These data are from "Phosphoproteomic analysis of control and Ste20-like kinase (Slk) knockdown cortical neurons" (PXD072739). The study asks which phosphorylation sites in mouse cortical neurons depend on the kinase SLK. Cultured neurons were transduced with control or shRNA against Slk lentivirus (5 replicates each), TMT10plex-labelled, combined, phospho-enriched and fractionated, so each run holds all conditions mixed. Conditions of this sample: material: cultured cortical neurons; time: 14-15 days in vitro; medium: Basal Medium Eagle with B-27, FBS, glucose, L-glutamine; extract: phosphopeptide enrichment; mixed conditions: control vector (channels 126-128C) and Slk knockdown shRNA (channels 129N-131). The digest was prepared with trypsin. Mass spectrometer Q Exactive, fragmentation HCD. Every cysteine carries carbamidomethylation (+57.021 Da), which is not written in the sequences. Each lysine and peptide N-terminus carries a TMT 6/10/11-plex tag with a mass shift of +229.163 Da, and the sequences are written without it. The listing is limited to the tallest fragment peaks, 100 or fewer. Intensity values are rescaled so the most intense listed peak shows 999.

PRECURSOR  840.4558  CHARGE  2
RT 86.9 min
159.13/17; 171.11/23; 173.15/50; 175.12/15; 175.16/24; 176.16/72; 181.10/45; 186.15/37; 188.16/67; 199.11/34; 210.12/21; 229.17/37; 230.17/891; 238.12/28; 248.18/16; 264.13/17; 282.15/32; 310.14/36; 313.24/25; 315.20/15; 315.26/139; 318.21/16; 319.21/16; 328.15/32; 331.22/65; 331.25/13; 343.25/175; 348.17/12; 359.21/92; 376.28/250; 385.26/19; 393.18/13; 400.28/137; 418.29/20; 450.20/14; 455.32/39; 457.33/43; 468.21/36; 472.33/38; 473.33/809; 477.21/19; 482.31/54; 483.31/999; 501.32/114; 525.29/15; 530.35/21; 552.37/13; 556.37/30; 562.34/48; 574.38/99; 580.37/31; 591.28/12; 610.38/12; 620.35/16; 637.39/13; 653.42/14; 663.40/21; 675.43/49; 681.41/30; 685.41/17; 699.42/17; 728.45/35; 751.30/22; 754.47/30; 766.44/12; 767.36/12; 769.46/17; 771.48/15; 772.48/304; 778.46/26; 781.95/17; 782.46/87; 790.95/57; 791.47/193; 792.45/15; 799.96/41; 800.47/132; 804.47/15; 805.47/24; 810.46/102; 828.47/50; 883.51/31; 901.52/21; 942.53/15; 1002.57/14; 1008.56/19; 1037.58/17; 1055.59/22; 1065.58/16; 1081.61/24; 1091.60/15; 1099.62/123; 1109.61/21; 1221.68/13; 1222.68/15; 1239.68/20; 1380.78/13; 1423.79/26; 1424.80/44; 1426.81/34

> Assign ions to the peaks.
376.28 is y1 +K, 473.33 is y2 +P, 574.38 is y3 +T, 675.43 is y4 +T, 772.48 is y5 +P, 901.52 is y6 +E, 1002.57 is y7 +T, 1099.62 is y8 +P, 343.25 is b1 +L, 400.28 is b2 +G, 455.32 is y2-H2O, 556.37 is y3-H2O, 754.47 is y5-H2O, 883.51 is y6-H2O, 1081.61 is y8-H2O, 1239.68 is y10-H3PO4, 620.35 is y10-H3PO4++, 483.31 is b3-H3PO4, 580.37 is b4-H3PO4, 681.41 is b5-H3PO4, 810.46 is b6-H3PO4, 1008.56 is b8-H3PO4, 1109.61 is b9-H3PO4, 315.26 is a1, 791.47 is prec-H3PO4++, 171.11 is internal PT-CO, 181.10 is internal PT-H2O, 199.11 is internal PT, 310.14 is internal PTE-H2O, 328.15 is internal PTE, 230.17 is whole tag

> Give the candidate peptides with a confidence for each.
  LGT(+79.97)PTEPTTPK (secure)

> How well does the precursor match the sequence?
Calculation gives m/z 840.4547, hence an error of +1.3 ppm.

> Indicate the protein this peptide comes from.
Rho GTPase-activating protein 33 (Arhgap33, Q80YF9), residues 580 to 590.